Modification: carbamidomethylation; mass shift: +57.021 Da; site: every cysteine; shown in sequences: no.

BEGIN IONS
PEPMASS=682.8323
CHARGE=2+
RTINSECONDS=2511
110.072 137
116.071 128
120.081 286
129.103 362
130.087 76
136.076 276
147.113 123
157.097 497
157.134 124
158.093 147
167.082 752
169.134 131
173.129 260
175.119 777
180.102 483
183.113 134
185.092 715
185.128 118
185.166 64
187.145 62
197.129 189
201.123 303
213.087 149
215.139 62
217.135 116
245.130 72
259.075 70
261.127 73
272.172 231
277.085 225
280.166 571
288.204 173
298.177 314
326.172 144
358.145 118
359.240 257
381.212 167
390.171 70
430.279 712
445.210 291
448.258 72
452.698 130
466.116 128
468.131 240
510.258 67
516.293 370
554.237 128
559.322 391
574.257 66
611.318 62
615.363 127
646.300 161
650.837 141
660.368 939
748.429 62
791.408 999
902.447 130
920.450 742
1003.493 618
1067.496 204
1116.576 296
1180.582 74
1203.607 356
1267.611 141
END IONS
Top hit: PSLM[Oxidation]EMTEAALR, 99%
PTMs: oxidation on M4 | Elemental formula: C56H97N15O20S2 | Precursor error: +1.8 ppm | Intensity explained: 72% | Bond coverage: 11 of 11 | Measured neutral mass: 1363.650 Da | Order not shown by the fragments: none
Peak assignments: [(175.119, "y1"), (288.204, "y2"), (359.240, "y3"), (430.279, "y4"), (559.322, "y5"), (660.368, "y6"), (791.408, "y7"), (920.450, "y8"), (1067.496, "y9"), (1180.582, "y10"), (1267.611, "y11"), (185.092, "b2"), (298.177, "b3"), (445.210, "b4"), (574.257, "b5"), (158.093, "y1-NH3"), (902.447, "y8-H2O"), (1003.493, "y9-CH4SO"), (1116.576, "y10-CH4SO"), (1203.607, "y11-CH4SO"), (167.082, "b2-H2O"), (280.166, "b3-H2O"), (381.212, "b4-CH4SO"), (510.258, "b5-CH4SO"), (157.097, "a2"), (650.837, "parent-CH4SO(2+)"), (157.134, "internal AL-CO"), (173.129, "internal SL-CO"), (183.113, "internal SL-H2O"), (185.128, "internal AL"), (201.123, "internal SL"), (259.075, "internal M[Oxidation]E-H2O"), (261.127, "internal LM[Oxidation]"), (277.085, "internal M[Oxidation]E"), (390.171, "internal LM[Oxidation]E")]

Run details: Organism(s): Homo sapiens. Fragmentation | HCD.